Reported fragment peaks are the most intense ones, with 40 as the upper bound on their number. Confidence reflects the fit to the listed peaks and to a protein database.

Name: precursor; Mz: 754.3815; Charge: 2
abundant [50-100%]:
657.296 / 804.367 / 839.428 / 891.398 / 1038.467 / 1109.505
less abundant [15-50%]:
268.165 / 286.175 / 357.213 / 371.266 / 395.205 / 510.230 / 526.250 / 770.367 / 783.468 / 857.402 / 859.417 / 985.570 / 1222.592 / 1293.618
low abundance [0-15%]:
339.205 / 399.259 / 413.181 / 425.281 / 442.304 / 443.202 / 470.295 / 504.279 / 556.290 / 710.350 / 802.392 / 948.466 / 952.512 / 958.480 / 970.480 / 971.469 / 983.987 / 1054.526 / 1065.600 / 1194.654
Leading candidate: LTALAFSFFDGYR, almost certain
Modifications: none
Chemical formula: C73H102N16O19
Calculated monoisotopic mass: 1506.7507 Da
Intensity explained: 61%
Bonds covered: 9 of 12
Order not fixed by the main ion series: L1-T2, G11-R13
Peaks accounted for:
268.165  b3-H2O
286.175  b3
357.213  int TALA
371.266  a4
395.205  y3
399.259  b4
442.304  a5
470.295  b5
510.230  y4
657.296  y5
804.367  y6
891.398  y7
1038.467  y8
1109.505  y9
1222.592  y10
1293.618  y11

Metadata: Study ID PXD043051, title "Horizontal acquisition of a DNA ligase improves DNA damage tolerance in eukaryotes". This sample is of Adineta vaga origin. Recorded for this sample: material: whole animal soluble protein extract. Protease for the digest: trypsin. Measurements were performed with timsTOF Pro as the instrument.